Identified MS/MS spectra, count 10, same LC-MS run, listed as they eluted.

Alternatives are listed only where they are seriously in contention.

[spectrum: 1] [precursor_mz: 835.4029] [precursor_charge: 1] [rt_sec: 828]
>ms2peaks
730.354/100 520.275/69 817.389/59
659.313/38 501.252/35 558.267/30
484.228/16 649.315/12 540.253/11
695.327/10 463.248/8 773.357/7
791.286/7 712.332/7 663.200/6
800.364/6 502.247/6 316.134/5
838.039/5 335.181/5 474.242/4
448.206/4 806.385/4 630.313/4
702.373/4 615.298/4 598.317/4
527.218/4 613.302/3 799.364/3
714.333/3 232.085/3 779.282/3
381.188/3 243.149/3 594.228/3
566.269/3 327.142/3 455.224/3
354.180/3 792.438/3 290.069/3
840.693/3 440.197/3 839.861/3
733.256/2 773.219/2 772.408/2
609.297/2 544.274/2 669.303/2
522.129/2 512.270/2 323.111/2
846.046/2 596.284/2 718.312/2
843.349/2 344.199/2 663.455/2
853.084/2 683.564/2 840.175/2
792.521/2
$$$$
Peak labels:
int. GKG 243.149
b2 316.134
int. GKGT 344.199
y5 463.248
b4-NH3 484.228
b4 501.252
b4 isotope 502.247
y6 520.275
b5-H2O 540.253
b5 558.267
y7 649.315
b6 659.313
b7-H2O 712.332
b7 730.354
prec-H2O 817.389
Proposed peptides:
  WEGKGTAS | 0.99
Precursor error: +10.1 ppm
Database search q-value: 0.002
Source protein: WD repeat-containing protein 26 (WDR26, Q9H7D7)
Taxon: Homo sapiens
Neutral mass: 834.396 Da

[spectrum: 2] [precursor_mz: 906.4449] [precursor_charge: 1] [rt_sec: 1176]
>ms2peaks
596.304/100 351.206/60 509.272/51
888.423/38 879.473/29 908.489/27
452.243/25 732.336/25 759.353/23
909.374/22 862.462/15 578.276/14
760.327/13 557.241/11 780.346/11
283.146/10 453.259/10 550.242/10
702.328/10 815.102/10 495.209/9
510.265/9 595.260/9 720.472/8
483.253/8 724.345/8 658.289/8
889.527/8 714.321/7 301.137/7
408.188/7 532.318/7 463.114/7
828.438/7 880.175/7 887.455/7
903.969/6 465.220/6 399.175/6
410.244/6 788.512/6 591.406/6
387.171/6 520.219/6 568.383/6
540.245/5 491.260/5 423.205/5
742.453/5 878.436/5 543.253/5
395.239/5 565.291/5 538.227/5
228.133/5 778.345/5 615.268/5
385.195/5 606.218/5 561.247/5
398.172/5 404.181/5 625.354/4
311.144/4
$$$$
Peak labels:
a2 283.146
b2 311.144
y3 351.206
b3 398.172
y4 452.243
y5-H2O 491.260
y5 509.272
b5-H2O 538.227
y6-H2O 578.276
b6-H2O 595.260
y6 596.304
a7 732.336
y7 759.353
b7 760.327
prec-H2O 888.423
Proposed peptides:
  FYSGTGFK | 0.99
Precursor error: +10.3 ppm
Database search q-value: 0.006
Source protein: V-type proton ATPase 116 kDa subunit a 1 (ATP6V0A1, Q93050)
Taxon: Homo sapiens
Neutral mass: 905.438 Da

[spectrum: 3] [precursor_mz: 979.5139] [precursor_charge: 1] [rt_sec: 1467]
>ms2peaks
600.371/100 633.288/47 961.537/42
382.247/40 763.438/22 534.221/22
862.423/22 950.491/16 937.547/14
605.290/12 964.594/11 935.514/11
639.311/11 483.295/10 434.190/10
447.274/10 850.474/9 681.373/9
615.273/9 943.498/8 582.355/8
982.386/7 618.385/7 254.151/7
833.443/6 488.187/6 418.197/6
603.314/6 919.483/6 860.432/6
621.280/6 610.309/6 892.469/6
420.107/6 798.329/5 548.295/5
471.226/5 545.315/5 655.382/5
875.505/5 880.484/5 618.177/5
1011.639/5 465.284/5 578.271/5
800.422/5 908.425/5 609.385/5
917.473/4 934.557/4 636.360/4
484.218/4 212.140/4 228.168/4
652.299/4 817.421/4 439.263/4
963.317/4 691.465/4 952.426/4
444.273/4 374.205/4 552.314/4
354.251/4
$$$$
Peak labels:
int. VK 228.168
int. PGV 254.151
int. PGVK 382.247
int. PGVKT 483.295
b5 534.221
y6-H2O 582.355
y6 600.371
a6 605.290
b6-H2O 615.273
b6 633.288
y7 763.438
b8 862.423
y8 892.469
Proposed peptides:
  SEYPGVKTV | 0.99
Precursor error: +4.5 ppm
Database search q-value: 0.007
Source protein: Neuronal acetylcholine receptor subunit alpha-7 (CHRNA7, P36544)
Taxon: Homo sapiens
Neutral mass: 978.507 Da

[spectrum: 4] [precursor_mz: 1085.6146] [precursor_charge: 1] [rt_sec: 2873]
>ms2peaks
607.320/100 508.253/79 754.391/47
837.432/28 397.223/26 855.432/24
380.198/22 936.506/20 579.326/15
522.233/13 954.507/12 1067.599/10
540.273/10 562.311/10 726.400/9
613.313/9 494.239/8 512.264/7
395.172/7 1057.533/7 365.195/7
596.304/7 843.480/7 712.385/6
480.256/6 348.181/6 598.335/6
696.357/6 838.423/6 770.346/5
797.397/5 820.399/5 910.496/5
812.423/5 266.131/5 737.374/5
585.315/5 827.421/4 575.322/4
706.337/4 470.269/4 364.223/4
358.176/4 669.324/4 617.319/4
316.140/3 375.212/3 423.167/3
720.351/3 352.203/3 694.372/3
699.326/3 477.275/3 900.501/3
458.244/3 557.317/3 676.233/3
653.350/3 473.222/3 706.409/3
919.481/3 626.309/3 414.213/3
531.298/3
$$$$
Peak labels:
a3 352.203
int. HQV 365.195
b3 380.198
int. EHQ 395.172
a4 480.256
int. EHQV 494.239
b4 508.253
int. HQVF 512.264
a5 579.326
b5 607.320
y6 706.409
a6 726.400
b6-NH3 737.374
b6 754.391
b7-H2O 837.432
b7-NH3 838.423
y7 843.480
b7 855.432
b8-H2O 936.506
b8 954.507
prec-H2O 1067.599
Proposed peptides:
  LEHQVFTVL | 0.99
Precursor error: +14.4 ppm
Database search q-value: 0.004
Source protein: Polyribonucleotide 5'-hydroxyl-kinase Clp1 (CLP1, Q92989)
Taxon: Homo sapiens
Neutral mass: 1084.607 Da

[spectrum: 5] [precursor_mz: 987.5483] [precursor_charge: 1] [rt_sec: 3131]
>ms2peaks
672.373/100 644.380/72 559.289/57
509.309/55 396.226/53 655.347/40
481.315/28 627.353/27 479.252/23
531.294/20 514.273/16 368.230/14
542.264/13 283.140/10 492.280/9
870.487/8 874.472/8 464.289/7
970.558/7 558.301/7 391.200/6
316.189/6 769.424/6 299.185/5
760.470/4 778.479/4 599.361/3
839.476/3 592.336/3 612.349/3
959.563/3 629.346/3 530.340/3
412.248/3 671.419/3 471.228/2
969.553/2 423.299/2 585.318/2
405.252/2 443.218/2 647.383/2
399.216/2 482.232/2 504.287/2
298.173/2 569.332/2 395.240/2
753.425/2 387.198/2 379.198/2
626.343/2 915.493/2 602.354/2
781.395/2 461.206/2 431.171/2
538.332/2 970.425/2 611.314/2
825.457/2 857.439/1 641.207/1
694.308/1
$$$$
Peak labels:
int. PAN 283.140
y3-H2O 298.173
y3 316.189
a4 368.230
b4-NH3 379.198
int. NLY 391.200
b4 396.226
y4 479.252
a5 481.315
b5-NH3 492.280
b5 509.309
int. PANLY 559.289
y5 592.336
a6 644.380
b6-NH3 655.347
b6 672.373
b7 769.424
y8-NH3 857.439
b8 870.487
y8 874.472
prec-H2O 969.553
Proposed peptides:
  LPANLYPTV | 0.99
Precursor error: -2.7 ppm
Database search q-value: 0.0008
Source protein: Ran-binding protein 10 (RANBP10, Q6VN20)
Taxon: Homo sapiens
Neutral mass: 986.541 Da

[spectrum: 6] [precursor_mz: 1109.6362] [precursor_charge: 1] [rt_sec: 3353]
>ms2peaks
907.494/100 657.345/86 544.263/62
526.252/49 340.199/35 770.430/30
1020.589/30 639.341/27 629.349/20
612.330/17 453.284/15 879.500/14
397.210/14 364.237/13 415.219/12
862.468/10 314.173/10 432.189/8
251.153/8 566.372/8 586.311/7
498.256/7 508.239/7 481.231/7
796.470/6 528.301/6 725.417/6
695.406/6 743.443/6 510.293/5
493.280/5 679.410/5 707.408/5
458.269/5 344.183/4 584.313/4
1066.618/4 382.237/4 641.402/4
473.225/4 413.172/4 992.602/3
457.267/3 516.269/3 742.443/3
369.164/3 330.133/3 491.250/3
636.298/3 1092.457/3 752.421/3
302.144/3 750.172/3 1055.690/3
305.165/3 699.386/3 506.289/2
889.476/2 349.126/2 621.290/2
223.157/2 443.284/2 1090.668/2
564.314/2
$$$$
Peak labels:
int. IH-CO 223.157
int. IH 251.153
b3 314.173
y3 340.199
int. EIT 344.183
int. LIH 364.237
b4 415.219
y4 453.284
int. ITEL 457.267
int. EITE 473.225
int. ELIH 493.280
a5 516.269
b5-H2O 526.252
b5 544.263
y5 566.372
a6 629.349
b6-H2O 639.341
b6 657.345
y6 695.406
a7 742.443
b7-H2O 752.421
b7 770.430
y7 796.470
a8 879.500
b8-H2O 889.476
b8 907.494
b9 1020.589
Proposed peptides:
  AEITELIHIA | 0.99
Precursor error: +14.5 ppm
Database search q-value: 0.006
Source protein: All trans-polyprenyl-diphosphate synthase PDSS2 (PDSS2, Q86YH6)
Taxon: Homo sapiens
Neutral mass: 1108.629 Da

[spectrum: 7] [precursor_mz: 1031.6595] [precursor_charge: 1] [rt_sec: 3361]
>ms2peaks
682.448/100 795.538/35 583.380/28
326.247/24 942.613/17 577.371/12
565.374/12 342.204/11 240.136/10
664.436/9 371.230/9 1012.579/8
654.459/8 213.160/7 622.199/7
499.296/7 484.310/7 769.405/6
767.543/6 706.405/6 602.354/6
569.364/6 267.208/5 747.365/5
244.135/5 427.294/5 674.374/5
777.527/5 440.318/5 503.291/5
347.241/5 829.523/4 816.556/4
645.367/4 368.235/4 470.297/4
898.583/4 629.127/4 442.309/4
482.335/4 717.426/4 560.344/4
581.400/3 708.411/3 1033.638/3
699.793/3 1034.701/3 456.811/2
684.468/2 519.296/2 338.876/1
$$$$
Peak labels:
b2 213.160
b3 326.247
int. LEK 371.230
int. LEKV 470.297
int. LLEK 484.310
y5-NH3 560.344
b5-H2O 565.374
y5 577.371
b5 583.380
a6 654.459
b6-H2O 664.436
b6 682.448
y6 706.405
a7 767.543
b7-H2O 777.527
b7 795.538
b8 942.613
Proposed peptides:
  VLLEKVIFA | 0.99
Precursor error: +9.3 ppm
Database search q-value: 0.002
Source protein: Protein wntless homolog (WLS, Q5T9L3)
Taxon: Homo sapiens
Neutral mass: 1030.652 Da

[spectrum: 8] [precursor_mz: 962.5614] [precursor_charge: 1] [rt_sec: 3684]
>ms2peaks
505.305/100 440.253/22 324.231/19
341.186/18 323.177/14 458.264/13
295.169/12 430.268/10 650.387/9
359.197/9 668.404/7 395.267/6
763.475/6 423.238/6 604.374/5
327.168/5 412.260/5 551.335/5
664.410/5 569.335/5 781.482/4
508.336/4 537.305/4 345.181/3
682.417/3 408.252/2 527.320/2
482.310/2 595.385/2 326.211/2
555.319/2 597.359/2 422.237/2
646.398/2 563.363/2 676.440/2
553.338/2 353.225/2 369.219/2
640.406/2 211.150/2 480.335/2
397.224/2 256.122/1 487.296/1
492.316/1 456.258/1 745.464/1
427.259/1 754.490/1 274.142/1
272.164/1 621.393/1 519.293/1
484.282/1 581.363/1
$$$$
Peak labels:
int. PL 211.150
b3 272.164
int. SSV 274.142
y2 295.169
int. PLL 324.231
b4-H2O 341.186
b4 359.197
y3 408.252
a5 430.268
b5-H2O 440.253
b5 458.264
y4-H2O 487.296
y4 505.305
a6 527.320
b6-H2O 537.305
b6 555.319
y5 604.374
a7 640.406
b7-H2O 650.387
b7 668.404
b8-H2O 763.475
b8 781.482
Proposed peptides:
  AISSVPLLY | 0.99
Precursor error: +5.9 ppm
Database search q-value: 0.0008
Source protein: Voltage-gated chloride channel TMC4 (TMC4, Q7Z404)
Taxon: Homo sapiens
Neutral mass: 961.554 Da

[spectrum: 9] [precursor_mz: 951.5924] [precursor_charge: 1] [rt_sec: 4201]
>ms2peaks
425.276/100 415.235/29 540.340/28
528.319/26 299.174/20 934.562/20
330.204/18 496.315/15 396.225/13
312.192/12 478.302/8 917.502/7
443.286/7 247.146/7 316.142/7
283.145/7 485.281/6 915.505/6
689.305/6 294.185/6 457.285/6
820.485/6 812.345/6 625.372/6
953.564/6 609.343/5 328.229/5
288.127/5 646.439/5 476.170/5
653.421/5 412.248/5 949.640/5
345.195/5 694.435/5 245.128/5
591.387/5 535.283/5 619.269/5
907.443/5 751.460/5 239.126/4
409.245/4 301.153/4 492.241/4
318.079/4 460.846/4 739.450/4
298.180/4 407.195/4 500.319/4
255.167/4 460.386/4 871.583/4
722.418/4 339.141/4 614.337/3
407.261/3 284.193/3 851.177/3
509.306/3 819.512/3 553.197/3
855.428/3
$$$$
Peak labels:
b3 299.174
y3-H2O 312.192
y3 330.204
int. PLPT 409.245
b4 412.248
y4-H2O 425.276
y4 443.286
b5 509.306
y5 540.340
y6 653.421
y8-H2O 819.512
b8 820.485
prec-NH3 934.562
Proposed peptides:
  NAIIPLPTI | 0.99
Precursor error: +5.3 ppm
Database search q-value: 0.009
Source protein: Eukaryotic translation initiation factor 2-alpha kinase 3 (EIF2AK3, Q9NZJ5)
Taxon: Homo sapiens
Neutral mass: 950.585 Da

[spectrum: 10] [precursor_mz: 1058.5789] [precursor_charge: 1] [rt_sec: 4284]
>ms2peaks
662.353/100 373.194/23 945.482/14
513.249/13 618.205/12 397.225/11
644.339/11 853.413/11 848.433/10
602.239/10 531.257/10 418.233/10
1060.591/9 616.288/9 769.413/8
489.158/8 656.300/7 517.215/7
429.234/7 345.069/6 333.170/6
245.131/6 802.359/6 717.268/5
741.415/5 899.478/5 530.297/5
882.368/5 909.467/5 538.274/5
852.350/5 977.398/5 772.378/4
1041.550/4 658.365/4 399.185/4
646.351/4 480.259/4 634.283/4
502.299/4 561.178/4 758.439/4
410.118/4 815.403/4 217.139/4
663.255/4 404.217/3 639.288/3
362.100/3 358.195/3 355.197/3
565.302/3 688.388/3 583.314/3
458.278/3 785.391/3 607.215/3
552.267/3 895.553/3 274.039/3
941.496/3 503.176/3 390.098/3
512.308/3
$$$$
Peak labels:
int. PFQ 373.194
b3 397.225
y4 418.233
int. PFQGT 531.257
y5 565.302
y6-H2O 644.339
y6 662.353
a6 741.415
b6 769.413
y7 848.433
b8-H2O 909.467
y8 945.482
prec-NH3 1041.550
Proposed peptides:
  LPWPFQGTI | 0.99
Precursor error: +11.3 ppm
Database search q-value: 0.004
Source protein: TNF receptor-associated factor 6 (TRAF6, Q9Y4K3)
Taxon: Homo sapiens
Neutral mass: 1057.572 Da

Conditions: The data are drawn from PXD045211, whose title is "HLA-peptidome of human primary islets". The sample was prepared from Homo sapiens. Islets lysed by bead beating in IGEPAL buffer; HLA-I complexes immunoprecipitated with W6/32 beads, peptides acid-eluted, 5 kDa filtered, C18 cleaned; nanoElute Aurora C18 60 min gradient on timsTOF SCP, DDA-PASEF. The peptides were measured without protease digestion. The mass spectrometer used for acquisition was timsTOF SCP.